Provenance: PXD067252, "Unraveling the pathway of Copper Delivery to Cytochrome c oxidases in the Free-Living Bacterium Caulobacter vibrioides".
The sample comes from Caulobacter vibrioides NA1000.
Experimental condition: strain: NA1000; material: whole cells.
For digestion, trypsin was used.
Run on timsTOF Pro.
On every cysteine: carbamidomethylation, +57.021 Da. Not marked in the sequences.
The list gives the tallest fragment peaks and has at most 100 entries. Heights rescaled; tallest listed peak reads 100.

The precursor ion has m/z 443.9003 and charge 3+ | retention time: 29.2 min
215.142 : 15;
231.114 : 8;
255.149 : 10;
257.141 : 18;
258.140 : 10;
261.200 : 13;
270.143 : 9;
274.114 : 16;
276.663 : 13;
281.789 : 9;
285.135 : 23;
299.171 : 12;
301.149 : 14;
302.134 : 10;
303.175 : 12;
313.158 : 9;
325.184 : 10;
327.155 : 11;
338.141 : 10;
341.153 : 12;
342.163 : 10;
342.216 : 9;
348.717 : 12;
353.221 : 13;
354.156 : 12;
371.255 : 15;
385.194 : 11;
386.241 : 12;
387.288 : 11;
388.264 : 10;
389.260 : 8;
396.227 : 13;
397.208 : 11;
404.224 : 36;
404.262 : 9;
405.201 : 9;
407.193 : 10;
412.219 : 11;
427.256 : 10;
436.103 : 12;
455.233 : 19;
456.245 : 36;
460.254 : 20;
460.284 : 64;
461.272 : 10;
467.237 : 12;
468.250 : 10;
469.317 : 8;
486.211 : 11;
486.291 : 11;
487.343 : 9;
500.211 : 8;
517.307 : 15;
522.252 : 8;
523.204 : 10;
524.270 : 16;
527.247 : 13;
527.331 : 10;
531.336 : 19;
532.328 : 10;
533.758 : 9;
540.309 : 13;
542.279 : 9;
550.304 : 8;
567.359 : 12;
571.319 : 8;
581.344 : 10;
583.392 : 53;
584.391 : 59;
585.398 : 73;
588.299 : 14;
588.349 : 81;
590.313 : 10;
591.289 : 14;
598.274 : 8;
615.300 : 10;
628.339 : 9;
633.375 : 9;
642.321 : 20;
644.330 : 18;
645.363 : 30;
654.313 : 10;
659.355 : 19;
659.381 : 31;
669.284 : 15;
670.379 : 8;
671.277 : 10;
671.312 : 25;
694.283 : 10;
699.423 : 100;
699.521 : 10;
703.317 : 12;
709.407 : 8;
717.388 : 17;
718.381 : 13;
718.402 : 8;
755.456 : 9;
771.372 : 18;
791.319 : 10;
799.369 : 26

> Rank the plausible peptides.
HFGLSEAGAATIR, almost certain, 99%

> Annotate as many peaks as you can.
y(6) = 588.349, y(4) = 460.284, y(7) = 659.381, b(8) = 799.369, b(6) = 671.312, b(2) = 285.135, b(4) = 455.233, a(8) = 771.372, a(2) = 257.141, b(5)-H2O = 524.270, internal GAAT = 301.149, y(12)-NH3++ = 588.299, b(6)-H2O++ = 327.155, b(3) = 342.163, b(5) = 542.279, y(6)-NH3 = 571.319

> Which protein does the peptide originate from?
Aldo/keto reductase family protein (CCNA_03097, A0A0H3CCD3), residues 156 to 168.

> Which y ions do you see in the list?
y4, y6 and y7.

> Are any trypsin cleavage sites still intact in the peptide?
No site was missed.